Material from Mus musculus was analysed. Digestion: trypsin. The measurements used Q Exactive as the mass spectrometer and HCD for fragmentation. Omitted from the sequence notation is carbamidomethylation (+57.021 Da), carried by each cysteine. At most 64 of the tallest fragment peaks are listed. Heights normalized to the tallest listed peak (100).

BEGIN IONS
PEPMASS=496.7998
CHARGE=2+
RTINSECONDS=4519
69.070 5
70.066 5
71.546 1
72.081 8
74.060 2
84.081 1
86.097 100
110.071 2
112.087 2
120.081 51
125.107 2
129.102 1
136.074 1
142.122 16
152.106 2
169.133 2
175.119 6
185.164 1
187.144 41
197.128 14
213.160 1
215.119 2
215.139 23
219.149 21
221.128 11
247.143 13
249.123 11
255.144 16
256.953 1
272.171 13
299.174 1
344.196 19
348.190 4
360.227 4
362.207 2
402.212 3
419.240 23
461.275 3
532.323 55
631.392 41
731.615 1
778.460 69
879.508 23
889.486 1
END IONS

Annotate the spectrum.
70.066 imm(P) | 72.081 imm(V) | 74.060 imm(T) | 86.097 imm(L/I) | 112.087 imm(R-NH3) | 120.081 imm(F) | 175.119 y1 | 185.164 int VL-CO | 187.144 a2 | 197.128 b2-H2O | 213.160 int VL | 215.139 b2 | 219.149 int FV-CO | 221.128 int TF-CO | 247.143 int FV | 249.123 int TF | 255.144 y2-NH3 | 272.171 y2 | 344.196 b3-H2O | 348.190 int TFV | 360.227 int FVL | 362.207 b3 | 402.212 y3-NH3 | 419.240 y3 | 461.275 b4 | 532.323 y4 | 631.392 y5 | 778.460 y6 | 879.508 y7

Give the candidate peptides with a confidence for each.
ITFVLFPR [99%]